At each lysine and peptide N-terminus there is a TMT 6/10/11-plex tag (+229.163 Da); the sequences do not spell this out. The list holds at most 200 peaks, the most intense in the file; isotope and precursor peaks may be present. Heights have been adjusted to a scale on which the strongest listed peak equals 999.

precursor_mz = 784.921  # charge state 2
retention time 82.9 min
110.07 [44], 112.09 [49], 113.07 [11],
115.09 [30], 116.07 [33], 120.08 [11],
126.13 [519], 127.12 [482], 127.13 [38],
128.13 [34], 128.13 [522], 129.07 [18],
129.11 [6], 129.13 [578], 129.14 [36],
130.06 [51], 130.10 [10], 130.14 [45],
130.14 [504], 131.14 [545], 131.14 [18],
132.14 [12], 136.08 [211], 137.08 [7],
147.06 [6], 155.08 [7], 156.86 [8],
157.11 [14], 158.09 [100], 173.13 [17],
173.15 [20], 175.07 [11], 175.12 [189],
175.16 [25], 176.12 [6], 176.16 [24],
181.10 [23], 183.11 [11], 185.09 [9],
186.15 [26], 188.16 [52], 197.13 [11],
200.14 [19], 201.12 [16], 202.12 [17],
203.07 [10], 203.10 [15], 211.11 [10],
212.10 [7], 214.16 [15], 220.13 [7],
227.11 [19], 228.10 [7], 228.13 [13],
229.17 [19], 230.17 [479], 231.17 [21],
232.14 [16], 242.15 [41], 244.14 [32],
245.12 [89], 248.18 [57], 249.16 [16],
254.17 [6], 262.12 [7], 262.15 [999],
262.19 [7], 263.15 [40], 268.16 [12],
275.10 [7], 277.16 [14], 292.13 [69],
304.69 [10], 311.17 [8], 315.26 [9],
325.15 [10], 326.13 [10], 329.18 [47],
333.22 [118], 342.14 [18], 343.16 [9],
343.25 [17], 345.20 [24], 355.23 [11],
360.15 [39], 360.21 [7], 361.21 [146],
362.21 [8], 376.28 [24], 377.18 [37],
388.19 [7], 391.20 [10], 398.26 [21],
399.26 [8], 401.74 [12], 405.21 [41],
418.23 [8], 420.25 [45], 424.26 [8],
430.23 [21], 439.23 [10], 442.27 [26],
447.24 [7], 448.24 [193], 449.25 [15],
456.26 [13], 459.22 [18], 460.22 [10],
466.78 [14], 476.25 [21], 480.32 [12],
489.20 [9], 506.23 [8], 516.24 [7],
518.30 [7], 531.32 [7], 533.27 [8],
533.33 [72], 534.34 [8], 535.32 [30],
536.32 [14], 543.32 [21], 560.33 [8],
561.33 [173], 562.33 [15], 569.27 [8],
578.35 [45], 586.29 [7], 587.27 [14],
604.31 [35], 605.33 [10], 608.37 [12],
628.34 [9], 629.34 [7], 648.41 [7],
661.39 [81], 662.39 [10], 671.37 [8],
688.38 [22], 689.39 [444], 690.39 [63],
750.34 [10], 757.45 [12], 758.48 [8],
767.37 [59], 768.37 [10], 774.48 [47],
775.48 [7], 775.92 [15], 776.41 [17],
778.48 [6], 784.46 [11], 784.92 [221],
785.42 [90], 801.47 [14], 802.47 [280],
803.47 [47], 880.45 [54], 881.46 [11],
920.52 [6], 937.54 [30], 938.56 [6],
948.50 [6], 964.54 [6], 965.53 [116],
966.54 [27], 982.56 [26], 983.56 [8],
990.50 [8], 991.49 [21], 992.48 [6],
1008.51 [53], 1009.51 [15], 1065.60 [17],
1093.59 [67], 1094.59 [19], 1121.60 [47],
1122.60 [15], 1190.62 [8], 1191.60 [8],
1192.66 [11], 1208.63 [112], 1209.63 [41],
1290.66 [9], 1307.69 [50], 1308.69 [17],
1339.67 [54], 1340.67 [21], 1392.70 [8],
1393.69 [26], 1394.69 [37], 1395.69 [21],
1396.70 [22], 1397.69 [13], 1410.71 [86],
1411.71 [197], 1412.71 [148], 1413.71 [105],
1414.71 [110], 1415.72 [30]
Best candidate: MSLQLYQVDSR
Certainty: 99%
Alternative assignments: -
Modified residues: only the fixed ones; Formula: C65[13C]4H114N17[15N]O21S; Matched intensity: 82%; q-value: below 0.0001; Protein: 5'-AMP-activated protein kinase catalytic subunit alpha-1 (PRKAA1, Q13131); Organism: Homo sapiens; Observed mass: 1567.827 Da; Residues the ladder does not order: none
Peak identities:
175.12	y1
262.15	y2
377.18	y3
476.25	y4
604.31	y5
767.37	y6
880.45	y7
1008.51	y8
1121.60	y9
1208.63	y10
361.21	b1
448.24	b2
561.33	b3
689.39	b4
802.47	b5
965.53	b6
1093.59	b7
1192.66	b8
1307.69	b9
157.11	y1-H2O
158.09	y1-NH3
244.14	y2-H2O
245.12	y2-NH3
360.15	y3-NH3
459.22	y4-NH3
586.29	y5-H2O
587.27	y5-NH3
750.34	y6-NH3
990.50	y8-H2O
991.49	y8-NH3
1190.62	y10-H2O
1191.60	y10-NH3
430.23	b2-H2O
543.32	b3-H2O
671.37	b4-H2O
948.50	b6-NH3
1290.66	b9-NH3
333.22	a1
420.25	a2
533.33	a3
661.39	a4
774.48	a5
937.54	a6
1065.60	a7
775.92	prec-H2O++
776.41	prec-NH3++
784.92	prec++
173.13	internal-SL-CO
175.07	internal-DS-CO
183.11	internal-SL-H2O
200.14	internal-QV-CO
201.12	internal-SL
203.07	internal-DS
214.16	internal-LQ-CO
228.13	internal-QV
242.15	internal-LQ
249.16	internal-LY-CO
277.16	internal-LY
292.13	internal-YQ
311.17	internal-SLQ-H2O
329.18	internal-SLQ
343.16	internal-QVD
355.23	internal-LQL
391.20	internal-YQV
405.21	internal-QLY
442.27	internal-SLQL
506.23	internal-YQVD
518.30	internal-LQLY
533.27	internal-QLYQ
112.09	Imm-R-NH3
129.11	Imm-R
136.08	Imm-Y
230.17	intact tag
126.13	reporter
127.12	reporter
127.13	reporter
128.13	reporter
128.13	reporter
129.13	reporter
129.14	reporter
130.14	reporter
130.14	reporter
131.14	reporter
131.14	reporter
132.14	reporter iso1
137.08	Imm-Y iso1
176.12	y1 iso1
231.17	intact tag iso1
263.15	y2 iso1
362.21	b1 iso1
449.25	b2 iso1
460.22	y4-NH3 iso1
534.34	a3 iso1
562.33	b3 iso1
662.39	a4 iso1
690.39	b4 iso1
768.37	y6 iso1
775.48	a5 iso1
785.42	prec++ iso1
803.47	b5 iso1
881.46	y7 iso1
966.54	b6 iso1
992.48	y8-NH3 iso1
1009.51	y8 iso1
1094.59	b7 iso1
1122.60	y9 iso1
1209.63	y10 iso1
1308.69	b9 iso1

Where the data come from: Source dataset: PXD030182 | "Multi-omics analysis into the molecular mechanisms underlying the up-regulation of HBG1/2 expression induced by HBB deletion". Species: Homo sapiens. Conditions of this sample: strain: HUDEP2; material: cells; mixed conditions: wild type and HBB knockout. Cleavage enzyme: trypsin. MS2 spectra: HCD, acquired on LTQ Orbitrap.